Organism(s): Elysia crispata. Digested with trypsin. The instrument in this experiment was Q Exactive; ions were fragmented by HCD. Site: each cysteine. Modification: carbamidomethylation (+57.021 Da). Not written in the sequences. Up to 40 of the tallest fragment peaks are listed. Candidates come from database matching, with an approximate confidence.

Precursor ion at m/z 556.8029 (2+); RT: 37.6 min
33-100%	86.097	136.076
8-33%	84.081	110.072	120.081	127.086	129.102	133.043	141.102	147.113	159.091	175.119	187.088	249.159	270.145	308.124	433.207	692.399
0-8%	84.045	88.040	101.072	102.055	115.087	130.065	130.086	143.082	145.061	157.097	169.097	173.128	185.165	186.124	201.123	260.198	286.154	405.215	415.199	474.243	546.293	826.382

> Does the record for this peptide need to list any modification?
No modification to report.

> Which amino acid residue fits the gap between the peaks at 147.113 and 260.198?
Gap 113.085: leucine or isoleucine (L/I), residue mass 113.084.

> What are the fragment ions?
mz,ion
147.113,y1
260.198,y2
692.399,y6
145.061,b2
308.124,b3
129.102,y1-H2O
130.086,y1-NH3
141.102,internal PA-CO
169.097,internal PA
270.145,internal PAT
433.207,internal PATY
546.293,internal PATYI
84.081,immonium K-NH3
86.097,immonium L/I
136.076,immonium Y

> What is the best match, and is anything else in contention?
SGYIPATYIK [very likely]; or GSYLTFPSLK [long shot]
Different peptides fit this precursor.

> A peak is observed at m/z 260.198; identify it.
The identity of the m/z 260.198 peak is y2: the last 2 residues (IK), charge 1+.

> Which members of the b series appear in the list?
b2 and b3.

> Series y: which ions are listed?
y1, y2 and y6.